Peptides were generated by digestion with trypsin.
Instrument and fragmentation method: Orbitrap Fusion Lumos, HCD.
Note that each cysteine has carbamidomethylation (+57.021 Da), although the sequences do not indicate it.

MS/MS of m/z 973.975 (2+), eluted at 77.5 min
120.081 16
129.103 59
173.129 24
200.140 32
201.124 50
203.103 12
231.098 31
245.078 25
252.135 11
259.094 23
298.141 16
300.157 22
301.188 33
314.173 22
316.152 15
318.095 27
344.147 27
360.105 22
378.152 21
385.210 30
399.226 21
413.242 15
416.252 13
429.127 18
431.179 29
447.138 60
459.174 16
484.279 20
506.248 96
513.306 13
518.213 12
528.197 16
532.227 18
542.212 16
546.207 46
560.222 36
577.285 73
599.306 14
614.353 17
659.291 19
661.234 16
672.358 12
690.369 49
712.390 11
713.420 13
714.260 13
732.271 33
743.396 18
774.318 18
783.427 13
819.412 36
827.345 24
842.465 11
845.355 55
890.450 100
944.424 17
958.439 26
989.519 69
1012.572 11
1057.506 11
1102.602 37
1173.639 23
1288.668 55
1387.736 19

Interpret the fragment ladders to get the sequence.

In neutral form, the 2+ precursor at m/z 973.975 has a mass of 1945.935 Da.

Starting from water plus a proton (19.018), the y series reads from the C-terminus:
y? 378.152: +359.134 = residues not identified by this step
y? 506.248: +128.096 = K
y? 577.285: +71.037 = A
y? 690.369: +113.084 = L/I
y? 819.412: +129.043 = E
y? 890.450: +71.038 = A
y? 989.519: +99.069 = V
y? 1102.602: +113.083 = L/I
y? 1173.639: +71.037 = A
y? 1288.668: +115.029 = D
y? 1387.736: +99.068 = V
Intact peptide (MH+) less the final y ion: 559.21 = residues not identified by this step

From a start of one proton (1.007), the b ions read from the N-terminal end:
b2 201.124: +200.117 = a gap consistent with L/I + S, or T + V
b3 316.152: +115.028 = D
b4 431.179: +115.027 = D
b5 560.222: +129.043 = E
b6 659.291: +99.069 = V
b7 774.318: +115.027 = D
b8 845.355: +71.037 = A
b9 958.439: +113.084 = L/I
b10 1057.506: +99.067 = V

These singly charged ions give only part of the sequence: [gap 200.117]DDEVDALVAELAK[gap 359.134]. Each L may be isoleucine.

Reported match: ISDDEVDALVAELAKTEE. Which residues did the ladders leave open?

200.117 Da is IS, whose residues add up to 200.116.
359.134 Da is TEE, whose residues add up to 359.133.
Its calculated mass is 1945.937 Da, and the precursor gives 1945.935.

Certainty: near certain
Assignments: y8 at 890.450 | y4 at 506.248 | y5 at 577.285 | y9 at 989.519 | int(SDDE) at 447.138 | y12 at 1288.668 | b8 at 845.355 | b2 at 201.124 | y6 at 690.369 | y10 at 1102.602 | b5 at 560.222 | y7 at 819.412 | int(AKT) at 301.188 | int(AK) at 200.140 | int(TE) at 231.098 | int(AELA) at 385.210 | b4 at 431.179 | int(SDD) at 318.095 | int(DEV) at 344.147 | b9 at 958.439 | int(DE) at 245.078 | a2 at 173.129 | b8-18 at 827.345 | y11 at 1173.639 | y2-18 at 259.094 | int(DDE) at 360.105 | int(DAL) at 300.157 | int(AEL) at 314.173 | int(VDAL) at 399.226 | y3 at 378.152 | y13 at 1387.736 | b6 at 659.291 | a5 at 532.227 | b7 at 774.318 | int(DDEV) at 459.174 | b5-18 at 542.212 | b3-18 at 298.141 | b3 at 316.152 | int(LVAE) at 413.242 | y6-18 at 672.358 | int(TE-28) at 203.103 | b10 at 1057.506